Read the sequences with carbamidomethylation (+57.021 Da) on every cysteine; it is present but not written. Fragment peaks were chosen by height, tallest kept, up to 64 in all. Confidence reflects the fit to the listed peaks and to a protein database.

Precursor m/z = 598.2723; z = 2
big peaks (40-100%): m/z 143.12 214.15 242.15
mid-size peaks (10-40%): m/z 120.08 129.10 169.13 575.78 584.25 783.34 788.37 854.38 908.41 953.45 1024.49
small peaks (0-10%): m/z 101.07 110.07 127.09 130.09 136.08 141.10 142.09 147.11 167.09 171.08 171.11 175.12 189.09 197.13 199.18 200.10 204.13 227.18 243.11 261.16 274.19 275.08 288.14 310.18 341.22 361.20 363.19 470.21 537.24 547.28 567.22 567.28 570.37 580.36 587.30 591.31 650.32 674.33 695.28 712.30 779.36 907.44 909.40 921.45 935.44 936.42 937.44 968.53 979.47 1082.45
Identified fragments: 175.12 = y1+ | 189.09 = a2+ | 274.19 = y2+ | 591.31 = y5+ | 979.47 = y9+
Hits: {"DTDSSVTSEVR": "weak"}
Observed mass: 1194.530 Da

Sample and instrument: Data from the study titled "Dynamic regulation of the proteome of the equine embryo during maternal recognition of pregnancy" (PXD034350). Sample: Equus caballus. Recorded for this sample: material: embryo (conceptus). Proteolysis was carried out with trypsin. The measurements used Q Exactive HF as the mass spectrometer and HCD for fragmentation.